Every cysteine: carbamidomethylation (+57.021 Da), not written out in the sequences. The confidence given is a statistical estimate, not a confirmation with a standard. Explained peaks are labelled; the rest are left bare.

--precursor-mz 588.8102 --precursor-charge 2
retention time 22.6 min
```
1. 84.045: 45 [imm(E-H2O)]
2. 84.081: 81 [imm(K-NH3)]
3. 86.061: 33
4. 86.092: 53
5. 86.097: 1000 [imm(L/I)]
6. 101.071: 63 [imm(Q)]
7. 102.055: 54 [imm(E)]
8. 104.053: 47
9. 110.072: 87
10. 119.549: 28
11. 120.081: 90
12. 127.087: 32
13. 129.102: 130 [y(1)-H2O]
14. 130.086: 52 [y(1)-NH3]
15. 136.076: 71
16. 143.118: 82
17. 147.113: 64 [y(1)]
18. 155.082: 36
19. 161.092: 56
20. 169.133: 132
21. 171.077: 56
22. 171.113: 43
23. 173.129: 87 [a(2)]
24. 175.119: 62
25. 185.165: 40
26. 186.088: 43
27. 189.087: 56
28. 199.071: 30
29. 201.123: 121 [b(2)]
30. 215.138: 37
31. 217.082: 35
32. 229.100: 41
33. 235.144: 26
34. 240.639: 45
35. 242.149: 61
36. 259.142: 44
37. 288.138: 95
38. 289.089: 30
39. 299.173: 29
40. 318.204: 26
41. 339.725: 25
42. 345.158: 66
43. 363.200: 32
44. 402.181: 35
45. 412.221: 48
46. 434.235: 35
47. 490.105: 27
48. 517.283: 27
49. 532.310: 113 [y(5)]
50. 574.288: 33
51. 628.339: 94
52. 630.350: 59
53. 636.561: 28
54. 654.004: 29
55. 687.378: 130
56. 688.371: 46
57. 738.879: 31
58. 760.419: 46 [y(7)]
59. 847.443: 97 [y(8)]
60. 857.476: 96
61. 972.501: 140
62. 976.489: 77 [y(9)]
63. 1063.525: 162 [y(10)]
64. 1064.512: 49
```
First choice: ISESDIGSQLK, firm, 99%
Mods: none
Calculated mass: 1175.6034 Da
Mass error: +2.1 ppm
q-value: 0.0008
Observed mass: 1175.606 Da
Residues whose order the peaks leave open: D5-I6, G7-L10

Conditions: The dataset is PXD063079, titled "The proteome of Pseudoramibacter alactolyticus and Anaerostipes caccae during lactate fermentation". The study covers Anaerostipes caccae and Pseudoramibacter alactolyticus. Conditions of this sample: material: cells; time: mid-exponential phase. Proteolytic enzyme: trypsin. Measured on Q Exactive (HCD).